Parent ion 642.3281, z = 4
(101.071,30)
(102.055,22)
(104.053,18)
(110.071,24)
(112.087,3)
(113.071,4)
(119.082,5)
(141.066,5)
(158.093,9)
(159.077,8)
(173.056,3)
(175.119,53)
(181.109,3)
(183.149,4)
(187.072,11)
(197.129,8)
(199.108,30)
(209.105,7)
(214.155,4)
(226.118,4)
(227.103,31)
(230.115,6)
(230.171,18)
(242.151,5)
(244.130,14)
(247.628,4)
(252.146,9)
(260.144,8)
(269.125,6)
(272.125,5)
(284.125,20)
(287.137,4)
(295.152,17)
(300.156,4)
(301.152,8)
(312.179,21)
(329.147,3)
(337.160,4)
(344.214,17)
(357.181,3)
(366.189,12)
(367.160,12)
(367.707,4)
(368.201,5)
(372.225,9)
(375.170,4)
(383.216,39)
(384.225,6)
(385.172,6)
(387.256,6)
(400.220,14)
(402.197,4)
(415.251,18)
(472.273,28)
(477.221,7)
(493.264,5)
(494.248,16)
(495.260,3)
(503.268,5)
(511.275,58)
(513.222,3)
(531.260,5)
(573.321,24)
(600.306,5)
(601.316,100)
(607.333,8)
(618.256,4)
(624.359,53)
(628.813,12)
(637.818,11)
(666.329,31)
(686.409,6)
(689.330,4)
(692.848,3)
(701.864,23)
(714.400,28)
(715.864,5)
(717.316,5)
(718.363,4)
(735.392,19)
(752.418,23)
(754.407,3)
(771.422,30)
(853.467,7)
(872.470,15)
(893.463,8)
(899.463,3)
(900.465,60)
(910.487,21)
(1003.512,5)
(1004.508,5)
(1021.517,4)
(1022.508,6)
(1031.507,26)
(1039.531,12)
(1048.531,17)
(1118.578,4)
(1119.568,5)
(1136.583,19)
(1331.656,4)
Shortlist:
1) NAGEIGEMK(+229.16)DGVPEGTQLQAHR: 0.99
PTMs: a TMT 6/10/11-plex tag on K9; Elemental formula: C104[13C]4H177N32[15N]O37S; Precursor mass error: +1.0 ppm; Bond coverage: 12 of 21; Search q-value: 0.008; Residues whose order the peaks leave open: N1-D10
Explained peaks: 101.071 imm Q, 102.055 imm E, 104.053 imm M, 110.071 imm H, 112.087 imm R-NH3, 158.093 a2, 175.119 y1, 230.171 intact tag, 247.628 y4-NH3 2+, 269.125 int(GTQ-H2O), 272.125 int(DGV), 284.125 int(PEG), 287.137 int(GTQ), 295.152 y2-NH3, 300.156 int(GEI), 312.179 y2, 337.160 int(QAH), 366.189 y3-NH3, 368.201 y6-NH3 2+, 383.216 y3, 385.172 int(PEGT), 400.220 int(GTQL), 493.264 y4-H2O, 494.248 y4-NH3, 511.275 y4, 607.333 y5-NH3, 624.359 y5, 628.813 b10-H2O 2+, 637.818 b10 2+, 666.329 b11 2+, 715.864 b12 2+, 735.392 y6-NH3, 752.418 y6, 853.467 y7, 893.463 y8-NH3, 910.487 y8, 1004.508 y16-NH3 2+, 1021.517 y9-H2O, 1022.508 y9-NH3, 1039.531 y9, 1118.578 y10-H2O, 1119.568 y10-NH3, 1136.583 y10, 1331.656 b11

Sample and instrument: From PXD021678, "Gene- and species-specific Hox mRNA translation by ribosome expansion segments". The sample derives from Mus musculus. The sample: strain: C3H/10T1/2; material: cell lysate; extract: 4xS1m aptamer RNA pulldown, RNase A eluate. Digestion enzyme: trypsin. Mass spectrometer: LTQ Orbitrap Elite. Fragmentation method: HCD.